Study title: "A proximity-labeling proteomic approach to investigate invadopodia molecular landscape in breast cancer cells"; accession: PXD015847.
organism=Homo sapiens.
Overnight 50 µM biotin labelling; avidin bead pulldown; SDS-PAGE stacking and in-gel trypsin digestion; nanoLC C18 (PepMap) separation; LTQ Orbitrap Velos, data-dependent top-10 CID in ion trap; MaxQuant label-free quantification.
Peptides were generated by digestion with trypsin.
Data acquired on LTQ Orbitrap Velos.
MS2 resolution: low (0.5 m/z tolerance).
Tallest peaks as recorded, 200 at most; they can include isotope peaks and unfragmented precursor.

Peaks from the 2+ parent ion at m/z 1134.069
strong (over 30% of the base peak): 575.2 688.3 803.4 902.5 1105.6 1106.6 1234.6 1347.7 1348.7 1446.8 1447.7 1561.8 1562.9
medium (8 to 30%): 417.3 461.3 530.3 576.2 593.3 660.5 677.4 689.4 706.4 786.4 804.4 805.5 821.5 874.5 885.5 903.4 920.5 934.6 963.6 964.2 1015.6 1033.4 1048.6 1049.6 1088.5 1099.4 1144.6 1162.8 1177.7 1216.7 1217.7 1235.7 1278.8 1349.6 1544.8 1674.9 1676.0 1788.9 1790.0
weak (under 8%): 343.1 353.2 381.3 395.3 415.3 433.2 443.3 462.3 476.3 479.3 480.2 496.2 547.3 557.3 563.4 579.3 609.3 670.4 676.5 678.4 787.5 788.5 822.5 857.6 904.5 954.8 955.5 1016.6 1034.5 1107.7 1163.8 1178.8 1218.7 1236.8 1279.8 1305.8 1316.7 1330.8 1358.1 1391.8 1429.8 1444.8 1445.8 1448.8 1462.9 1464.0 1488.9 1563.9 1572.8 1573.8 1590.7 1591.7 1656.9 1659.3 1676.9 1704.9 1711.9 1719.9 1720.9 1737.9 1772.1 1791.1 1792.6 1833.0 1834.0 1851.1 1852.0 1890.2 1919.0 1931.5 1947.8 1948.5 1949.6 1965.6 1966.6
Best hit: (ac)-LGEHNIEVLEGNEQFINAAK
ID confidence: 0.30
Other contenders: (ac)-LGEHNIVELEGNEQFINAAK (confidence 0.10)
Fragment matches for the first candidate: b4-H2O = 461.3; b4 = 479.3; b5-H2O = 575.2; b5 = 593.3; b6-H2O = 688.3; b6 = 706.4; y8-H2O = 902.5; y8-H2O isotope = 903.4; y8 = 920.5; b8 = 934.6; y17++ = 963.6; y9 = 1034.5; b11-NH3 = 1216.7; b11-NH3 isotope = 1217.7; y12-NH3 = 1316.7; b12 = 1347.7; b12 isotope = 1348.7; y14-NH3 = 1544.8; y14 = 1561.8; y14 isotope = 1562.9; y15-H2O = 1656.9; y15 = 1674.9; y15 isotope = 1676.0; y16 = 1788.9; y16 isotope = 1790.0